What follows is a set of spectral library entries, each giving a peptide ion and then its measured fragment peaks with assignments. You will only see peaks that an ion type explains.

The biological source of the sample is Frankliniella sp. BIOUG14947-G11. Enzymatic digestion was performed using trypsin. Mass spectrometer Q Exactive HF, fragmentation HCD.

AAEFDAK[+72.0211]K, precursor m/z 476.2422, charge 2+
115.087	83	a2
120.081	7	immonium F
129.102	16	y1-H2O
130.087	11	y1-NH3
143.081	100	b2
147.113	20	y1
173.092	19	int AE-CO
201.087	16	int AE
272.124	20	b3
340.684	7	y5^2
347.228	27	y2
396.201	8	y6-H2O^2
418.264	39	y3
533.292	47	y4
680.359	87	y5
791.388	14	y6-H2O
809.402	88	y6
880.437	15	y7
Estimated confidence: 90%

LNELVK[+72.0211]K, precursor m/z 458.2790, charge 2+
129.102	10	y1-H2O
130.087	6	y1-NH3
147.112	11	y1
200.139	100	a2
228.134	17	b2
243.133	7	int EL
347.229	24	y2
357.177	7	b3
446.296	13	y3
559.380	13	y4
670.414	10	y5-H2O
688.423	47	y5
Estimated confidence: 90%

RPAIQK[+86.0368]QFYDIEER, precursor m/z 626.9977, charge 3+
120.081	69	immonium F
136.076	69	immonium Y
169.097	15	int PA
175.119	23	y1
304.161	26	y2
343.196	16	int QK[+86.0368]
390.740	22	b6^2
433.204	18	y3
438.282	20	b4
454.770	31	b7^2
528.303	19	b8^2
546.287	32	y4
566.341	61	b5
661.312	77	y5
780.472	33	b6
824.377	100	y6
908.530	40	b7
971.441	64	y7
1099.503	26	y8
Estimated confidence: 90%